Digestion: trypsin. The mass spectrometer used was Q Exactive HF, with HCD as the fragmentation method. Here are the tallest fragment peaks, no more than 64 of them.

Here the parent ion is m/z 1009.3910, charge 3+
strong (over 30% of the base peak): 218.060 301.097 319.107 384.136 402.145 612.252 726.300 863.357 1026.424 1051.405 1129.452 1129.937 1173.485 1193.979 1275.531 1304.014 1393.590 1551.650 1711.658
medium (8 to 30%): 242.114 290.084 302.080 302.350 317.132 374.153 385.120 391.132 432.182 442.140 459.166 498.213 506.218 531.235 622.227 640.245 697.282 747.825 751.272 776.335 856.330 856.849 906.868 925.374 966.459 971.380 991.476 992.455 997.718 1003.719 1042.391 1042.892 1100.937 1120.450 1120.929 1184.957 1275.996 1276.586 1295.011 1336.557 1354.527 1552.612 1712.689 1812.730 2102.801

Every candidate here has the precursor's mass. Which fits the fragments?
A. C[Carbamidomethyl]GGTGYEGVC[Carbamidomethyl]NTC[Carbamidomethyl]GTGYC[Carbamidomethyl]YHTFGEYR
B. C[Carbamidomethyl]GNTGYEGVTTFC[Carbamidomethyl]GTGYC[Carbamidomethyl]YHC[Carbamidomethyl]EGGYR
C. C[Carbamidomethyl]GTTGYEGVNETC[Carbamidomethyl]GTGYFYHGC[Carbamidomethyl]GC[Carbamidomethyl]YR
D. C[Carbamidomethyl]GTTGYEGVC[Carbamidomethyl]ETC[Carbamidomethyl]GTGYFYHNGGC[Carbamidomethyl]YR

Option D, C[Carbamidomethyl]GTTGYEGVC[Carbamidomethyl]ETC[Carbamidomethyl]GTGYFYHNGGC[Carbamidomethyl]YR.

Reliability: almost certain
Peak identities:
498.21 y3
612.25 y5
726.30 y6
863.36 y7
432.18 y7 2+
1026.42 y8
1173.49 y9
1336.56 y10
1393.59 y11
697.28 y11 2+
747.83 y12 2+
1551.65 y13
776.34 y13 2+
1711.66 y14
856.33 y14 2+
1812.73 y15
906.87 y15 2+
971.38 y16 2+
1051.41 y17 2+
1100.94 y18 2+
1129.45 y19 2+
1193.98 y20 2+
1304.01 y22 2+
1354.53 y23 2+
218.06 b2
319.11 b3
640.25 b6
925.37 b9
1042.39 y17-H2O 2+
1042.89 y17-NH3 2+
1120.45 y19-H2O 2+
1120.93 y19-NH3 2+
1184.96 y20-H2O 2+
1295.01 y22-H2O 2+
301.10 b3-H2O
402.15 b4-H2O
459.17 b5-H2O
622.23 b6-H2O
751.27 b7-H2O
1003.72 precursor-NH3 3+
290.08 internal C[Carbamidomethyl]E
391.13 internal C[Carbamidomethyl]ET